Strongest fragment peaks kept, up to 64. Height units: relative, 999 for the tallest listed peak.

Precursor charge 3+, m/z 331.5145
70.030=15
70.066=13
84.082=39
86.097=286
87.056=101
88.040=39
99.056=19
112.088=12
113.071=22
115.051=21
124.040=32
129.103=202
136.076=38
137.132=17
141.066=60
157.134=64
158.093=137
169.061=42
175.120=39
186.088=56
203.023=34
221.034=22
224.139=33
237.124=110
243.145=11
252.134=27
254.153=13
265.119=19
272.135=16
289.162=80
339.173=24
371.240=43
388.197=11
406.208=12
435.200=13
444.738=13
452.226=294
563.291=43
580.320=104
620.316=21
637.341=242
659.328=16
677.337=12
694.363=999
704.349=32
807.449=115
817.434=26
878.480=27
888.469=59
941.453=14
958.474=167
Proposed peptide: NAIGGKYNR (confident, 99%)
Bond coverage: 8 of 8
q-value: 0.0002
Protein: Farnesyl pyrophosphate synthase (FDPS, P14324)
Protein positions: 118-126
Species: Homo sapiens
Measured neutral mass: 991.522 Da
Order taken from the database: none
Peak annotations: 175.120: y1; 289.162: y2; 452.226: y3; 580.320: y4; 637.341: y5; 694.363: y6; 807.449: y7; 878.480: y8; 186.088: b2; 272.135: y2-17; 435.200: y3-17; 563.291: y4-17; 620.316: y5-17; 677.337: y6-17; 169.061: b2-17; 87.056: a1; 158.093: a2; 115.051: int. GG; 243.145: int. GGK; 406.208: int. KYN; 84.082: immonium K-17; 86.097: immonium L/I; 112.088: immonium R-17; 136.076: immonium Y

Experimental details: The sample is from Homo sapiens. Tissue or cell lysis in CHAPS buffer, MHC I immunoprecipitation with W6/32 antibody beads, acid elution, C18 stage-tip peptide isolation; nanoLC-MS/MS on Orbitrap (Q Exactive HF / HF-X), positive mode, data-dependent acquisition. Experimental condition: extract: MHC class I immunoprecipitated peptides. Protease: none.